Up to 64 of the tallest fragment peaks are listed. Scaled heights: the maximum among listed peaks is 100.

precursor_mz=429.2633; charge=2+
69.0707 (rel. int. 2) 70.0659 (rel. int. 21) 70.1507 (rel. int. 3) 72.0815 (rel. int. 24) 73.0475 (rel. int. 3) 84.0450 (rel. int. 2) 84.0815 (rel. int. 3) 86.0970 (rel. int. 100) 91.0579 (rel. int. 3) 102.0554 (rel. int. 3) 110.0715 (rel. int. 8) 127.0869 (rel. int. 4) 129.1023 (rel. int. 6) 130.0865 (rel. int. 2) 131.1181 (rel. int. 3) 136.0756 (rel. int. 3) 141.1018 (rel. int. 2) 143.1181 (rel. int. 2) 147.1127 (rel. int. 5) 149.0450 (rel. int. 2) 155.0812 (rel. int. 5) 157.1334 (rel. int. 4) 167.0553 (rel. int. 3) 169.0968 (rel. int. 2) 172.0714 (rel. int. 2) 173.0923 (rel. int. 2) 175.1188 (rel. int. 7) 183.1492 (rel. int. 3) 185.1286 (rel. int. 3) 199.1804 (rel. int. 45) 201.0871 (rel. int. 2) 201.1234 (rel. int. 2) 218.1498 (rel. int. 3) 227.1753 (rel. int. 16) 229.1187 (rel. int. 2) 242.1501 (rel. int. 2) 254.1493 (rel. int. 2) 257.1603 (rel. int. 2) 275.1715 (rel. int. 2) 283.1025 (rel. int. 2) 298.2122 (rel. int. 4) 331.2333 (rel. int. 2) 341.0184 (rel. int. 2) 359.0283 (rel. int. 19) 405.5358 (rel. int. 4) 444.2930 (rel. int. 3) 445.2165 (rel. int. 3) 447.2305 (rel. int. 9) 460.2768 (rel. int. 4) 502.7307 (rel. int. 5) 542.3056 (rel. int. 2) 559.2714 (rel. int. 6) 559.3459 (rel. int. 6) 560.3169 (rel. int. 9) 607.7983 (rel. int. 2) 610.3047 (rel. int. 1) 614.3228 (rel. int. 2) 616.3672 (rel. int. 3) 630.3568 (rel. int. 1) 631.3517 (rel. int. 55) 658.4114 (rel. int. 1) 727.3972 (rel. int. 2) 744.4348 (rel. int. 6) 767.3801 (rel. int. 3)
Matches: {"IIAISNAR": 0.99}
Monoisotopic mass: 856.5131 Da | Cleavages seen: 5 of 7 | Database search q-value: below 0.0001 | From protein: Two component, sigma54 specific, transcriptional regulator, Fis family (Pden_2964, A1B6A4) | Residues: 265-272 | Taxon: Paracoccus denitrificans | Measured neutral mass: 856.512 Da | Residues the ladder does not order: S5-A7
Ions assigned:
imm. L/I: 86.0970
internal-IA-CO: 157.1334
y1: 175.1188
internal-IA: 185.1286
a2: 199.1804
internal-IS: 201.1234
b2: 227.1753
b3: 298.2122
y4: 447.2305
y5-H2O: 542.3056
y5: 560.3169
y6-NH3: 614.3228
y6: 631.3517
y7: 744.4348
Probably mixed in: EAVVEIAK, 2+, precursor 429.75. Ions: y1 147.1127, b2 201.0871, y2 218.1498, y3 331.2333, y4 460.2768, y5 559.3459, y6 658.4114

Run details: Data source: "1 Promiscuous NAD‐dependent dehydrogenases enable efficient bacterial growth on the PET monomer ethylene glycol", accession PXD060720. Species: Paracoccus denitrificans SD1. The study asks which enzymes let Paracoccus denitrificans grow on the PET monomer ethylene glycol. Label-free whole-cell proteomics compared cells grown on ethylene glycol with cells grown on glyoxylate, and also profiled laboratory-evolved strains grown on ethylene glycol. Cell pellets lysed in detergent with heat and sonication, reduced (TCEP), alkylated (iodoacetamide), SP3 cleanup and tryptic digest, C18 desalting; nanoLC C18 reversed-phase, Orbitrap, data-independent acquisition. Experimental condition: material: cells. Protease used: trypsin. Instrument and fragmentation method: Orbitrap Exploris 480, HCD.